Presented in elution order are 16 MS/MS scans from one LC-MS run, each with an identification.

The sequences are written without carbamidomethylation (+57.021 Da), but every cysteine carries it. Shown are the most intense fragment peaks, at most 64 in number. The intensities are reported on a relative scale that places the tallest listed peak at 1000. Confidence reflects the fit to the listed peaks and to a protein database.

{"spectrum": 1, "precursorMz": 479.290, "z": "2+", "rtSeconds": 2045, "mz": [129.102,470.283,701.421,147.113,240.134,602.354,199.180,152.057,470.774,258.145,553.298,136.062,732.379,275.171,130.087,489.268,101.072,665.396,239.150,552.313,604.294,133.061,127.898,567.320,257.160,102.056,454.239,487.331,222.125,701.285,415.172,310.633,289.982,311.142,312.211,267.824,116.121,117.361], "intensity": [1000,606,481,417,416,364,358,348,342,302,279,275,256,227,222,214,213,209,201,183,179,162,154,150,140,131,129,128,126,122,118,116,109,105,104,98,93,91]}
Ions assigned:
ion	m/z
y1 +K	147.113
y2 +Q	275.171
y4 +VI	487.331
y5 +D	602.354
y6 +V	701.421
b2 +QK	257.160
y1-H2O	129.102
y1-NH3	130.087
y2-NH3	258.145
b2-H2O	239.150
b2-NH3	240.134
b5-H2O	552.313
b5-NH3	553.298
b6-H2O	665.396
a1	101.072
precursor-H2O++	470.283
precursor-NH3++	470.774
Top hit: QKVDVIQK
Confidence in the match: almost certain
Lower-ranked matches: -
Protein's organism: Saccharomyces cerevisiae

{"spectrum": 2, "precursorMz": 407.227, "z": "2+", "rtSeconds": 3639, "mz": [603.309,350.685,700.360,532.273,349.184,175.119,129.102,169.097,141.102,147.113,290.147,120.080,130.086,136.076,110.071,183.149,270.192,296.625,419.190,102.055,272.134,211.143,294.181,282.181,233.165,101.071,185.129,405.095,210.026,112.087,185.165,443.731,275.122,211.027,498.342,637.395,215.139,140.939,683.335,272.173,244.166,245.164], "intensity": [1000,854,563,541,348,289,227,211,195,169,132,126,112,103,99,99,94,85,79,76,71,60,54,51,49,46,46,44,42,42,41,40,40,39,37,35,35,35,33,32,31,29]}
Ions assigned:
ion	m/z
y1 +R	175.119
y2 +D	290.147
y3 +E	419.190
y4 +L	532.273
y5 +A	603.309
y6 +P	700.360
y6++	350.685
b2 +LP	211.143
b3 +A	282.181
y2-H2O	272.134
y6-NH3	683.335
a2	183.149
int(PA-CO)	141.102
int(PA)	169.097
int(AL)	185.129
E immonium	102.055
R-NH3 immonium	112.087
Top hit: LPALEDR
Confidence in the match: almost certain
Lower-ranked matches: -
Protein's organism: Saccharomyces cerevisiae

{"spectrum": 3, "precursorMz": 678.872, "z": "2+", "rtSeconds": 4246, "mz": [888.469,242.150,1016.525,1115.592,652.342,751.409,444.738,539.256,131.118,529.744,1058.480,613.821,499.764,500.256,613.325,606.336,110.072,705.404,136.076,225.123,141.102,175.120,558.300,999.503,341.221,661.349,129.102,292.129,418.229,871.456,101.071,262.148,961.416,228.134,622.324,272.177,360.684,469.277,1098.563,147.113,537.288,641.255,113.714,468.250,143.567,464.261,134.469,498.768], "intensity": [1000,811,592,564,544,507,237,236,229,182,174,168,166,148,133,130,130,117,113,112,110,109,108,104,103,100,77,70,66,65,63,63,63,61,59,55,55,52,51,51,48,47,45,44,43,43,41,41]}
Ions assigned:
ion	m/z
y1 +R	175.120
y2 +S	262.148
y4 +NY	539.256
y5 +I	652.342
y6 +V	751.409
y7 +H	888.469
y7++	444.738
y8 +Q	1016.525
y9 +V	1115.592
y9++	558.300
y10++ +Q	622.324
b2 +LQ	242.150
b3 +V	341.221
b4 +Q	469.277
b5 +H	606.336
b6 +V	705.404
y8-NH3	999.503
y8-H2O++	499.764
y8-NH3++	500.256
y9-NH3	1098.563
y10-H2O++	613.325
y10-NH3++	613.821
b2-NH3	225.123
int(QV)	228.134
int(VQHV)	464.261
Q immonium	101.071
H immonium	110.072
Y immonium	136.076
Top hit: LQVQHVINYSR
Confidence in the match: almost certain
Lower-ranked matches: -
Protein's organism: Saccharomyces cerevisiae

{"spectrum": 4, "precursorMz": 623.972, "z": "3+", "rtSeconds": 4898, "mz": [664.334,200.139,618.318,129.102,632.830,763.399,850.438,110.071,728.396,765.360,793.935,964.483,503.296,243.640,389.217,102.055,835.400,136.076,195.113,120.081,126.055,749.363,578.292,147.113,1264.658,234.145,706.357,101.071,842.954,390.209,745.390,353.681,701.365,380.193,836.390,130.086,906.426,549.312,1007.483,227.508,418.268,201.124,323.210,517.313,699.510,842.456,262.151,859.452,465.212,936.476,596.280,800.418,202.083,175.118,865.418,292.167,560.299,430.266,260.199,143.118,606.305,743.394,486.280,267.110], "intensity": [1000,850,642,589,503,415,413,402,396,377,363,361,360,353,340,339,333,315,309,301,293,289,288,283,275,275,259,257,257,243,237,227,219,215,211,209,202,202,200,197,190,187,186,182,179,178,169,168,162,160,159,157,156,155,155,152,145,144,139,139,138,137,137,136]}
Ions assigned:
ion	m/z
y1 +K	147.113
y2 +L	260.199
y4 +SA	418.268
y5 +M	549.312
y6 +D	664.334
y7 +V	763.399
y8 +S	850.438
y9 +N	964.483
b4	465.212
b5 +I	578.292
b6 +Q	706.357
b6++	353.681
b7 +E	835.400
b8 +A	906.426
y1-H2O	129.102
y1-NH3	130.086
y4-NH3++	201.124
y7-H2O	745.390
int(HEI)	380.193
Q immonium	101.071
E immonium	102.055
H immonium	110.071
Top hit: TPHEIQEANSVDMSALK
Confidence in the match: almost certain
Lower-ranked matches: -
Protein's organism: Saccharomyces cerevisiae

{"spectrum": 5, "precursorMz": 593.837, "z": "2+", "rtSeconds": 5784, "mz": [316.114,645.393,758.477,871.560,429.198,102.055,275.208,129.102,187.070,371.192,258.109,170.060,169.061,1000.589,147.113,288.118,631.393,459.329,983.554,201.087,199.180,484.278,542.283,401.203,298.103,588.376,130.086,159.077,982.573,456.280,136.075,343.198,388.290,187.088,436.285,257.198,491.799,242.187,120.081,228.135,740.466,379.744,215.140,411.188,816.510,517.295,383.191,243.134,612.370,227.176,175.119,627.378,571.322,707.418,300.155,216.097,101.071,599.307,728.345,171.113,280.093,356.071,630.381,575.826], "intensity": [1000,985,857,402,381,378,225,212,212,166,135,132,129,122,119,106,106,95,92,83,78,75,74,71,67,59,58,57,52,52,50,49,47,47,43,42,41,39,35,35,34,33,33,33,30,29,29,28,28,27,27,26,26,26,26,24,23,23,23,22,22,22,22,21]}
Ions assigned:
ion	m/z
y6	645.393
y7 +L	758.477
y7++	379.744
y8 +I	871.560
y8++	436.285
b2 +DA	187.070
b3 +E	316.114
b4 +I	429.198
b5 +L	542.283
y6-H2O	627.378
y7-H2O	740.466
y9-H2O++	491.799
b2-H2O	169.061
b3-H2O	298.103
b4-H2O	411.188
a2	159.077
a3	288.118
a4	401.203
int(IL-CO)	199.180
int(AE)	201.087
int(EI-CO)	215.140
int(IL)	227.176
int(KI)	242.187
int(EI)	243.134
E immonium	102.055
Top hit: DAEILAKIAKD
Confidence in the match: highly likely
Lower-ranked matches: -
Protein's organism: Saccharomyces cerevisiae

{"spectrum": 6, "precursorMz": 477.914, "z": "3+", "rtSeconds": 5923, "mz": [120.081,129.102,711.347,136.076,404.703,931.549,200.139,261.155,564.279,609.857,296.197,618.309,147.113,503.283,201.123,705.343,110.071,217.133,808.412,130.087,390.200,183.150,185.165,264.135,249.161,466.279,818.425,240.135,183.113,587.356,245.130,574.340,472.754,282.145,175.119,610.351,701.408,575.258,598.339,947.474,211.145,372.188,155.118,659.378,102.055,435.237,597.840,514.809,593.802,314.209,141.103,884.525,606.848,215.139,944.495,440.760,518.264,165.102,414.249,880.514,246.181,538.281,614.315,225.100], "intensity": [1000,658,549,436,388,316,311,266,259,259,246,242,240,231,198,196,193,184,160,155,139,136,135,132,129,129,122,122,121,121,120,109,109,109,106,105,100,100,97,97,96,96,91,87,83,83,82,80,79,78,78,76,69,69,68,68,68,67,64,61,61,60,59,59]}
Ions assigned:
ion	m/z
y1 +K	147.113
y2 +N	261.155
y3 +E	390.200
y4 +L	503.283
y5 +D	618.309
y6 +S	705.343
y7 +L	818.425
y8 +E	947.474
y9++ +K	538.281
b5	614.315
y1-H2O	129.102
y1-NH3	130.087
y3-H2O	372.188
y10-H2O++	593.802
a2	200.139
E immonium	102.055
Top hit: NLEKELSDLENK
Confidence in the match: almost certain
Lower-ranked matches: -
Protein's organism: Saccharomyces cerevisiae

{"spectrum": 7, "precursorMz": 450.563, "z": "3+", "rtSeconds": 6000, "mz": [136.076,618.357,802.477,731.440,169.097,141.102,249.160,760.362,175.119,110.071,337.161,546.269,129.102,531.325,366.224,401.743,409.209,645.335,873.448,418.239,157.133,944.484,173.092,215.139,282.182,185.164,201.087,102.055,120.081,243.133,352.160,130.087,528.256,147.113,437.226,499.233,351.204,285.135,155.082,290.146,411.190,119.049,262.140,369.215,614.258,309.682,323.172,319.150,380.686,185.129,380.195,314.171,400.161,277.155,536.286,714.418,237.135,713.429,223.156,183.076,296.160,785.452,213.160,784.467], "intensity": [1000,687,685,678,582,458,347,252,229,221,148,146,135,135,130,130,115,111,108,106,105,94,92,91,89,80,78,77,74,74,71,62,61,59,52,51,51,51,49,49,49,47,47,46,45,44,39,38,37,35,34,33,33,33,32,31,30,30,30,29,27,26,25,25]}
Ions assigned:
ion	m/z
y1 +K	147.113
y2 +D	262.140
y3 +F	409.209
y4 +H	546.269
y5 +V	645.335
y5++	323.172
y6 +D	760.362
y6++	380.686
y7 +I	873.448
y7++	437.226
y8 +A	944.484
b2 +YL	277.155
y1-H2O	129.102
y1-NH3	130.087
y4-H2O	528.256
a2	249.160
int(LEA-H2O)	296.160
int(LEA)	314.171
int(DVH)	352.160
int(HFD)	400.161
int(DVHF)	499.233
E immonium	102.055
H immonium	110.071
F immonium	120.081
Y immonium	136.076
Top hit: YLEAIDVHFDK
Confidence in the match: almost certain
Lower-ranked matches: -
Protein's organism: Saccharomyces cerevisiae

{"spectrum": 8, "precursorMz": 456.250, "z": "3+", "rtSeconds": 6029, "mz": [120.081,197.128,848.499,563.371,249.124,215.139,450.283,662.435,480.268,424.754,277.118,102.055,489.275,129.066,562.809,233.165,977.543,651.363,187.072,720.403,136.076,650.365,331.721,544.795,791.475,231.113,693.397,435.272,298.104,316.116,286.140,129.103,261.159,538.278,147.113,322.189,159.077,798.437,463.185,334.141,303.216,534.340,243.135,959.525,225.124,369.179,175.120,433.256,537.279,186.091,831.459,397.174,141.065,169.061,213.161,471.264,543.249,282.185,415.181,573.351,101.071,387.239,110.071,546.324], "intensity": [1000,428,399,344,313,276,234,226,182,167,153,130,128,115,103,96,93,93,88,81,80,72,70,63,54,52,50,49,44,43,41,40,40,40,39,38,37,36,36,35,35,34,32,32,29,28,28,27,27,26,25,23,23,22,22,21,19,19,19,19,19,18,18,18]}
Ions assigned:
ion	m/z
y1 +K	147.113
y2 +R	303.216
y3 +F	450.283
y4 +I	563.371
y4++	282.185
y5 +V	662.435
y5++	331.721
y6 +E	791.475
y7 +G	848.499
y7++	424.754
y8 +E	977.543
y8++	489.275
y9++ +F	562.809
b2 +EI	243.135
y1-H2O	129.103
y3-NH3	433.256
y6-H2O++	387.239
y8-H2O	959.525
y8-H2O++	480.268
b2-H2O	225.124
a1	102.055
a2	215.139
int(EG-CO)	159.077
int(EG-H2O)	169.061
int(EG)	187.072
int(VI)	213.161
int(IF-CO)	233.165
int(FE-CO)	249.124
int(IF)	261.159
int(FE)	277.118
int(GEV)	286.140
int(EGE-H2O)	298.104
int(EGE)	316.116
int(FEG)	334.141
int(EGEV)	415.181
int(FEGE)	463.185
F immonium	120.081
Top hit: EIFEGEVIFRK
Confidence in the match: almost certain
Lower-ranked matches: -
Protein's organism: Saccharomyces cerevisiae

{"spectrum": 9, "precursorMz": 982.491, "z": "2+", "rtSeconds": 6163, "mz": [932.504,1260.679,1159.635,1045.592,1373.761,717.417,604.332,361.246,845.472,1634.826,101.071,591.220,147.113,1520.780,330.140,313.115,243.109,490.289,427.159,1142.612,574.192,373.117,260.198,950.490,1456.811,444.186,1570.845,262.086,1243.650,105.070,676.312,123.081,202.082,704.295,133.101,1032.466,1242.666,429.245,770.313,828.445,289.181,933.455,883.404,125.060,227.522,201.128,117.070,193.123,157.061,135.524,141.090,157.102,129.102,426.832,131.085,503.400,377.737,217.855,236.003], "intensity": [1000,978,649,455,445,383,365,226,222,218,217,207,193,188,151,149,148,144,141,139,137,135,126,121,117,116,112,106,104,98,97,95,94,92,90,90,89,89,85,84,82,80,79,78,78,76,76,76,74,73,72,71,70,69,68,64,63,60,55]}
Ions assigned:
ion	m/z
y1 +K	147.113
y2 +L	260.198
y3 +T	361.246
y4 +E	490.289
y5 +N	604.332
y6 +L	717.417
y7 +Q	845.472
y8 +S	932.504
y9 +L	1045.592
y10 +N	1159.635
y11 +T	1260.679
y12 +L	1373.761
y13 +M[+15.9949]	1520.780
y14 +N	1634.826
b2 +SN	202.082
b3 +Q	330.140
b4 +N	444.186
b5 +M[+15.9949]	591.220
b6 +L	704.295
b9 +TNL	1032.466
y1-H2O	129.102
y7-NH3	828.445
y10-NH3	1142.612
y11-H2O	1242.666
y11-NH3	1243.650
y13-CH4SO	1456.811
y14-CH4SO	1570.845
b3-NH3	313.115
b4-NH3	427.159
b5-NH3	574.192
a6	676.312
precursor-CH4SO++	950.490
int(NQ)	243.109
int(NM[+15.9949])	262.086
Q immonium	101.071
Top hit: SNQNM[+15.9949]LTNLSQLNETLK
Confidence in the match: almost certain
Lower-ranked matches: -
Protein's organism: Saccharomyces cerevisiae

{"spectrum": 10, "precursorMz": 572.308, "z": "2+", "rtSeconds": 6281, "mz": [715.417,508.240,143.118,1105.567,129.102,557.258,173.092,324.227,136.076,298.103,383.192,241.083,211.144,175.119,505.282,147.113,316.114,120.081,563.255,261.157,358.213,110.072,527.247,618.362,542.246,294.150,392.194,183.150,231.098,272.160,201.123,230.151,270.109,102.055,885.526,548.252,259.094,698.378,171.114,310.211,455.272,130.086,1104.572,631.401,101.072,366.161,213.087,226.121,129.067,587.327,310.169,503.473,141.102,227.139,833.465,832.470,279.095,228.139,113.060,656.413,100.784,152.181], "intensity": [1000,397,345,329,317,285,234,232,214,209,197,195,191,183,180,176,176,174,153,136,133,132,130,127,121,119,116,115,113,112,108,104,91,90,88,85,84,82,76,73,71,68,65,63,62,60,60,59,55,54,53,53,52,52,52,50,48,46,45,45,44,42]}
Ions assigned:
ion	m/z
y1 +K	147.113
y2 +N	261.157
y3 +M	392.194
y4 +L	505.282
y5 +L	618.362
y6 +P	715.417
y6++	358.213
y8 +GI	885.526
b2 +EE	259.094
b3 +G	316.114
y1-H2O	129.102
y1-NH3	130.086
b2-H2O	241.083
b3-H2O	298.103
b5-H2O	508.240
a1	102.055
a2	231.098
int(IPL)	324.227
int(PLLM)	455.272
Top hit: EEGIPLLMNK
Confidence in the match: almost certain
Lower-ranked matches: -
Protein's organism: Saccharomyces cerevisiae

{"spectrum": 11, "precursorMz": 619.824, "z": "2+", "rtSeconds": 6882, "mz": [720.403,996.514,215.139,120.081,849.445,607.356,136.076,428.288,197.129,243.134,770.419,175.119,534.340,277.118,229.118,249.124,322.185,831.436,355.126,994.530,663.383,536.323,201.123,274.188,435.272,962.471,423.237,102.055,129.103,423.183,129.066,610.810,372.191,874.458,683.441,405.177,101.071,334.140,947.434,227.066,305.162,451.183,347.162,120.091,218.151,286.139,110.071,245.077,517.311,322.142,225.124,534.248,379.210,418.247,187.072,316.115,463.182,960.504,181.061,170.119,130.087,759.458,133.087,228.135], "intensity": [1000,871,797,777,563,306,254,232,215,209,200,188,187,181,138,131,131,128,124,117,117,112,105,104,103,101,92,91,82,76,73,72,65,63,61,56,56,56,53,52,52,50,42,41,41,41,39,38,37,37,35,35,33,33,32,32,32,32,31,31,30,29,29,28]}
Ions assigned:
ion	m/z
y1 +R	175.119
y2 +F	322.185
y3 +I	435.272
y4 +V	534.340
y5 +E	663.383
y6 +G	720.403
y7 +E	849.445
y8 +F	996.514
b2 +EI	243.134
y2-NH3	305.162
y3-NH3	418.247
y4-NH3	517.311
y7-H2O	831.436
b2-H2O	225.124
b3-H2O	372.191
a1	102.055
a2	215.139
int(EG)	187.072
int(EV-CO)	201.123
int(EV)	229.118
int(FE-CO)	249.124
int(FE)	277.118
int(GEV)	286.139
int(EGE)	316.115
int(FEG)	334.140
int(FEGE)	463.182
F immonium	120.081
Top hit: EIFEGEVIFR
Confidence in the match: almost certain
Lower-ranked matches: -
Protein's organism: Saccharomyces cerevisiae

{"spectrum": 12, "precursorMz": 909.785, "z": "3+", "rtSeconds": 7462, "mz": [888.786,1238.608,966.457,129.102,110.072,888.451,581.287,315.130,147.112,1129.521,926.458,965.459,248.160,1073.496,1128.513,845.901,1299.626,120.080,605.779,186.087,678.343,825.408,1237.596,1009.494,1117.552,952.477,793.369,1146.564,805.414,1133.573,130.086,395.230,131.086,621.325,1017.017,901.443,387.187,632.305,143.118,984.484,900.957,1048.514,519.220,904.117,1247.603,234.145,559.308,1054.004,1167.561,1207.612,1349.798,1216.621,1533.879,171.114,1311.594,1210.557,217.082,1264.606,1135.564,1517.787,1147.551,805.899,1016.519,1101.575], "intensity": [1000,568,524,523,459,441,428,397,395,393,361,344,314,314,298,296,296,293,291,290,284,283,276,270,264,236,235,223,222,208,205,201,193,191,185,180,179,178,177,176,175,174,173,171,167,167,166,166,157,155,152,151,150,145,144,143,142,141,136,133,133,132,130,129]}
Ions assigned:
ion	m/z
y1 +K	147.112
y2 +T	248.160
y3 +F	395.230
y5 +PE	621.325
y6 +G	678.343
y7 +F	825.408
y8 +T	926.458
y9 +M[+15.9949]	1073.496
y10 +H	1210.557
y10++	605.779
y11 +T	1311.594
y14++ +VSI	805.899
y17++ +LED	984.484
y18++ +K	1048.514
y20++ +GI	1133.573
b2 +AN	186.087
b3 +E	315.130
b5 +FG	519.220
b6 +I	632.305
b10	1117.552
b11 +V	1216.621
b14 +SIT	1517.787
b16++ +HM[+15.9949]	901.443
b19++ +TFG	1054.004
y1-H2O	129.102
y1-NH3	130.086
y9-CH4SO	1009.494
y10-CH4SO	1146.564
y11-CH4SO	1247.603
y17-CH4SO++	952.477
y18-CH4SO++	1016.519
y20-CH4SO++	1101.575
precursor-CH4SO+++	888.451
precursor-NH3+++	904.117
int(GI-CO)	143.118
int(GI)	171.114
H immonium	110.072
F immonium	120.080
precursor-CH4SO+++ isotope	888.786
y18-CH4SO++ isotope	1017.017
Top hit: ANEFGIKLEDVSITHM[+15.9949]TFGPEFTK
Confidence in the match: almost certain
Lower-ranked matches: -
Protein's organism: Saccharomyces cerevisiae

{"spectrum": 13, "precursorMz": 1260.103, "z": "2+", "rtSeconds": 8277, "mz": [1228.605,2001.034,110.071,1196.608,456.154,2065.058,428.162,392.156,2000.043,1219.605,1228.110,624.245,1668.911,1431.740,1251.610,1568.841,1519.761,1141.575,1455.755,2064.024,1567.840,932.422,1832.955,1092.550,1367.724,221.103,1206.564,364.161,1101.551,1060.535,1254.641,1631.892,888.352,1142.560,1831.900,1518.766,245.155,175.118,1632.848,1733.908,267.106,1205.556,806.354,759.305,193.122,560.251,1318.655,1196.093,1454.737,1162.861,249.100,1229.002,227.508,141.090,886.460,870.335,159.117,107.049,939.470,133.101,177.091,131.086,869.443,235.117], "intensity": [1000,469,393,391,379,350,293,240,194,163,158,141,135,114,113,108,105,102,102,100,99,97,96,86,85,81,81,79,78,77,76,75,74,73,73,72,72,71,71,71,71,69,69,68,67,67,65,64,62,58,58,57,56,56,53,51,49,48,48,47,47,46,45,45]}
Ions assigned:
ion	m/z
y1 +R	175.118
y8	932.422
y11 +TTA	1205.556
y12 +L	1318.655
y13 +L	1431.740
y14 +S	1518.766
y19	2064.024
b3 +[+42.0106]-M[+15.9949]EH	456.154
b5 +PA	624.245
b7 +YT	888.352
y12-CH4SO	1254.641
y13-CH4SO	1367.724
y15-CH4SO	1567.840
y17-H2O++	939.470
y19-CH4SO	2000.043
y20-NH3++	1092.550
b3-CH4SO	392.156
b7-H2O	870.335
a3	428.162
precursor-NH3++	1251.610
int(EHP)	364.161
H immonium	110.071
y11 isotope	1206.564
y14 isotope	1519.761
y15-CH4SO isotope	1568.841
Top hit: [+42.0106]-M[+15.9949]EHPAYTLSLLTTAGGLM[+15.9949]GYYR
Confidence in the match: highly likely
Lower-ranked matches: -
Protein's organism: Saccharomyces cerevisiae

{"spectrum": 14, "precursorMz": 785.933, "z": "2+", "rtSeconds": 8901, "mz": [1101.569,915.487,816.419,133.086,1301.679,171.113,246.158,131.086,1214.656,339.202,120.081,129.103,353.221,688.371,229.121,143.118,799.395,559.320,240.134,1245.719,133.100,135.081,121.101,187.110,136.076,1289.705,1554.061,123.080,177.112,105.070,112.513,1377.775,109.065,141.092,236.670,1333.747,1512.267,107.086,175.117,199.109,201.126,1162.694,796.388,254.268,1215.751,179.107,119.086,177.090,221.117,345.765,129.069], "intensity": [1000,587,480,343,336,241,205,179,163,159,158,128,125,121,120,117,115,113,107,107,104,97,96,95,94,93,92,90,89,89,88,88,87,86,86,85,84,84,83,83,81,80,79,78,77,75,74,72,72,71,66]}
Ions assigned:
ion	m/z
y1 +R	175.117
y2 +A	246.158
y5 +ALE	559.320
y6 +E	688.371
y7 +Q	816.419
y8 +V	915.487
y9 +W	1101.569
y10 +L	1214.656
y11 +S	1301.679
b2 +GL	171.113
y7-NH3	799.395
b4-H2O	339.202
a2	143.118
int(VS)	187.110
Top hit: GLVSLWVQEALEAR
Confidence in the match: almost certain
Lower-ranked matches: -
Protein's organism: Saccharomyces cerevisiae

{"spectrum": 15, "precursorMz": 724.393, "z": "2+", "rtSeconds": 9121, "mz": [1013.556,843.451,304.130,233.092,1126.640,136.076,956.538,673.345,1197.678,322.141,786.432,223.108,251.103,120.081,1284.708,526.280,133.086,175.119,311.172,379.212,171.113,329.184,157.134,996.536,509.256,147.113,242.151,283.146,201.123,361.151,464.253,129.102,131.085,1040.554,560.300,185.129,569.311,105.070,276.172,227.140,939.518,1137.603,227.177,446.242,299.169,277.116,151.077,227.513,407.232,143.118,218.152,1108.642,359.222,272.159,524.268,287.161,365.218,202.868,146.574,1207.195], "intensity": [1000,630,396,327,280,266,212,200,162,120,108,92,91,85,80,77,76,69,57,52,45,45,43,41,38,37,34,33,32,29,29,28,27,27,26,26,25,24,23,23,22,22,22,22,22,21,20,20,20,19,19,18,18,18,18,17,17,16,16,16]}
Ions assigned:
ion	m/z
y1 +R	175.119
y3 +GF	379.212
y4 +F	526.280
y5 +F	673.345
y6 +L	786.432
y7 +G	843.451
y8 +L	956.538
y9 +G	1013.556
y10 +L	1126.640
y11 +A	1197.678
y12 +S	1284.708
b2 +YS	251.103
b3 +A	322.141
y4-NH3	509.256
y9-NH3	996.536
b2-H2O	233.092
b3-H2O	304.130
a2	223.108
int(LG-CO)	143.118
int(AL-CO)	157.134
int(LG)	171.113
int(AL)	185.129
int(ALG)	242.151
int(SAL)	272.159
int(SALG)	329.184
F immonium	120.081
Y immonium	136.076
Top hit: YSALGLGLFFGFR
Confidence in the match: almost certain
Lower-ranked matches: -
Protein's organism: Saccharomyces cerevisiae

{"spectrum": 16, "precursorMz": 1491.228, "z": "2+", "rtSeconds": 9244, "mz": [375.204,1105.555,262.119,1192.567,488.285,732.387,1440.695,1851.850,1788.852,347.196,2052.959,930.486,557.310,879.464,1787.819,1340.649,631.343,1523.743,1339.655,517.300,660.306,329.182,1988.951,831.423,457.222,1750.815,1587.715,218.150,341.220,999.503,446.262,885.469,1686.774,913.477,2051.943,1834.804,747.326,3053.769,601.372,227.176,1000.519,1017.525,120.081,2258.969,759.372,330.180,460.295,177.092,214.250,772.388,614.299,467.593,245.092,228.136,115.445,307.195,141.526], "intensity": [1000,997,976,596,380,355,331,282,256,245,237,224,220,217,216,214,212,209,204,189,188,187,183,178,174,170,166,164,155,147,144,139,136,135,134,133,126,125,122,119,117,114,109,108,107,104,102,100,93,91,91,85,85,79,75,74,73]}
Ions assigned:
ion	m/z
y2 +AK	218.150
y3 +E	347.196
y4 +V	446.262
y5 +A	517.300
y6 +N	631.343
y7 +T	732.387
y8 +F	879.464
y10 +PE	1105.555
y11 +S	1192.567
y12 +F	1339.655
y13 +T	1440.695
y14 +M[+15.9949]	1587.715
y15 +Y	1750.815
y16 +T	1851.850
y18 +SI	2051.943
b2 +FN	262.119
b3 +I	375.204
b4 +L	488.285
b5 +L	601.372
b7 +DD	831.423
b8 +V	930.486
b9 +S	1017.525
y3-H2O	329.182
y16-NH3	1834.804
b2-NH3	245.092
b8-NH3	913.477
b9-H2O	999.503
b13-H2O	1523.743
a4	460.295
int(IL)	227.176
int(NI)	228.136
int(NIL)	341.220
F immonium	120.081
y12 isotope	1340.649
y18 isotope	2052.959
Top hit: FNILLDDVSITYM[+15.9949]TFSPEFTNAVEAK
Confidence in the match: almost certain
Lower-ranked matches: -
Protein's organism: Saccharomyces cerevisiae

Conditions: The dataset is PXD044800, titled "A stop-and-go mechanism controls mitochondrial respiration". The sample was obtained from Saccharomyces cerevisiae. The study asks how assembly of respiratory complex IV and ATP synthase (complex V) is coordinated in yeast mitochondria, identifying the protein Mra1 as a brake on complex IV assembly. Mitochondria from wild-type and knockout yeast were analysed by complexome profiling (blue-native gel slices) and by differential label-free proteomics of triplicate mitochondrial preparations. Sample conditions: material: mitochondria. The peptides come from proteins digested with trypsin. Which instrument? Orbitrap Exploris 480.